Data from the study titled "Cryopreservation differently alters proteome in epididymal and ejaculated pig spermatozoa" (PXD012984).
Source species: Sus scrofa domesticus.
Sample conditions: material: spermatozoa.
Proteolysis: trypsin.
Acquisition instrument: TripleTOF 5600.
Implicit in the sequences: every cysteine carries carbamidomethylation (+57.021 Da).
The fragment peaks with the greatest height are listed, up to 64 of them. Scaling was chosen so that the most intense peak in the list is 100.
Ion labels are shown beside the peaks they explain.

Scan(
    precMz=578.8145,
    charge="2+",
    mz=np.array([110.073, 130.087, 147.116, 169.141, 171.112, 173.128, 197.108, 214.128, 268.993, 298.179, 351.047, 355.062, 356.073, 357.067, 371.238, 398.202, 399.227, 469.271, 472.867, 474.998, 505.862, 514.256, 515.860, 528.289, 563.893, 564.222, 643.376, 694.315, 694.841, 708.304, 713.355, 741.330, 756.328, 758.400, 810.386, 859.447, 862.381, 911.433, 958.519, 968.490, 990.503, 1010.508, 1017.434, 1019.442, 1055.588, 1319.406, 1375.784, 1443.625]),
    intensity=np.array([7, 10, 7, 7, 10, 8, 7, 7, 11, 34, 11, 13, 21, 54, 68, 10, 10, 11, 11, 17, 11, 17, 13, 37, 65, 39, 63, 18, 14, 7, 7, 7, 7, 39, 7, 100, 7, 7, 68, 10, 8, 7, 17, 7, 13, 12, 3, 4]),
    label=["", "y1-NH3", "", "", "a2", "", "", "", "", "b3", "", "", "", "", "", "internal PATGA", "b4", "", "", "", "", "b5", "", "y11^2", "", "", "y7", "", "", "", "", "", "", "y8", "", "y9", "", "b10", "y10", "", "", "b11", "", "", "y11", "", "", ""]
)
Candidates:
* TPVTDPATGAVK (confident, 99%)
Modified residues: none; Calculated monoisotopic mass: 1155.6136 Da; Precursor mass error: +0.8 ppm; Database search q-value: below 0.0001; Protein match: Very long-chain specific acyl-CoA dehydrogenase, mitochondrial (ACADVL, A0A0B8RTA8); Location: 262-273; Taxon: Sus scrofa; Residues the ladder does not order: P6-A10